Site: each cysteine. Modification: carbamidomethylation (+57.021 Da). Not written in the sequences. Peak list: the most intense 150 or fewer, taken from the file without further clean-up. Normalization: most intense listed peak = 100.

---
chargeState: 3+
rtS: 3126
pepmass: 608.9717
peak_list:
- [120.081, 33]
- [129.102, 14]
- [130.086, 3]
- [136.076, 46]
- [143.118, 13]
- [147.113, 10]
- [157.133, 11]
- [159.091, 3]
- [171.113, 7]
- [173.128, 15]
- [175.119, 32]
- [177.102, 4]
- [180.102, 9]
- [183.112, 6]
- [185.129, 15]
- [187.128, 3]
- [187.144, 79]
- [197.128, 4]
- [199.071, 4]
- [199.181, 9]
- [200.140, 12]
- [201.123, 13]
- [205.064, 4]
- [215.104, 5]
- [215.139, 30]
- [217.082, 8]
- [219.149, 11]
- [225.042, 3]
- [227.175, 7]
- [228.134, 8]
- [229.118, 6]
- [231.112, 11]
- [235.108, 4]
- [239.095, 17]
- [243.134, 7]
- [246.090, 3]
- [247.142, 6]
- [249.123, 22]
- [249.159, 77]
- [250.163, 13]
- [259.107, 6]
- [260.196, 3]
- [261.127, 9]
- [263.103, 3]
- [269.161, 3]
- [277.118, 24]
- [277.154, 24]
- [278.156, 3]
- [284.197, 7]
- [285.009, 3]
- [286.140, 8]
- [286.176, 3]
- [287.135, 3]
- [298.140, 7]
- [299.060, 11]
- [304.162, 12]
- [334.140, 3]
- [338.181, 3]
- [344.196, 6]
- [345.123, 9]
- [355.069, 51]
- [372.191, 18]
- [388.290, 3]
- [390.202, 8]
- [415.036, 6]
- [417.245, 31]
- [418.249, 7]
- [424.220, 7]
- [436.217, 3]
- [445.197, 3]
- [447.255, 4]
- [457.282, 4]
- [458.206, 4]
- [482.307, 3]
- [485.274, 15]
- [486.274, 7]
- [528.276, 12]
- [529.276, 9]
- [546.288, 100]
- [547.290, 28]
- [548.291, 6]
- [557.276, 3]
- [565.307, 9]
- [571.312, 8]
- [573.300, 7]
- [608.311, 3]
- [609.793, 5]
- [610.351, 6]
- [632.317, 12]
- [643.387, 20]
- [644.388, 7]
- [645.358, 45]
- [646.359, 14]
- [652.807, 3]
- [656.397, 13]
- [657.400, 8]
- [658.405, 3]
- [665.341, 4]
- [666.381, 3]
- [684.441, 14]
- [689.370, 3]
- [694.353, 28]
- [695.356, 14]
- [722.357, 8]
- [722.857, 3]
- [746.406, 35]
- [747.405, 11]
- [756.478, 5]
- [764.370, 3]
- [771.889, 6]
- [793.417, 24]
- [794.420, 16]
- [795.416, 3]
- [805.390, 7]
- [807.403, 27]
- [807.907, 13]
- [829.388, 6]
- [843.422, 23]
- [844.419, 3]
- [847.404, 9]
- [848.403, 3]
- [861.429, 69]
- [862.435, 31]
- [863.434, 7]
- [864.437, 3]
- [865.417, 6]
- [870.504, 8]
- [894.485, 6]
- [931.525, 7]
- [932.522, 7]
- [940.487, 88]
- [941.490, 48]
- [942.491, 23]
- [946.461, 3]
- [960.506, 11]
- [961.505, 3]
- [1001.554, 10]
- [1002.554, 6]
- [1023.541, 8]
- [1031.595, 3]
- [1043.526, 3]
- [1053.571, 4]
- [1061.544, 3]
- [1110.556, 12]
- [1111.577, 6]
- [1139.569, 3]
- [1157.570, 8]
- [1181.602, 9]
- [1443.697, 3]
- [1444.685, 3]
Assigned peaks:
175.119 y1 +R
304.162 y2 +E
417.245 y3 +L
546.288 y4 +E
645.358 y5 +V
746.406 y6 +T
861.429 y7 +D
960.506 y8 +V
1061.544 y9 +T
277.118 b2 +EF
390.202 b3 +I
764.370 b7
865.417 b8 +T
287.135 y2-NH3
528.276 y4-H2O
843.422 y7-H2O
1043.526 y9-H2O
1157.570 y11-H2O
652.807 y12-H2O 2+
259.107 b2-H2O
372.191 b3-H2O
485.274 b4-H2O
632.317 b5-H2O
847.404 b8-H2O
946.461 b9-H2O
249.123 a2
120.081 immonium F
418.249 y3 iso1
486.274 b4-H2O iso1
547.290 y4 iso1
548.291 y4 iso2
646.359 y5 iso1
747.405 y6 iso1
844.419 y7-H2O iso1
848.403 b8-H2O iso1
862.435 y7 iso1
863.434 y7 iso2
864.437 y7 iso3
961.505 y8 iso1
Putative peptide: EFILM[Oxidation]GGTVDTVELER, 99%
Modifications: oxidation on M5; Calculated monoisotopic mass: 1823.8975 Da; Precursor error: -2.3 ppm; Backbone bonds with an ion: 11 of 15; Protein match: Mitochondrial-processing peptidase subunit alpha (PMPCA, Q10713); Location: 411-426; Precursor neutral mass: 1823.893 Da

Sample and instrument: Sampled organism(s): Homo sapiens. The sample was digested using trypsin. Fragmentation by HCD.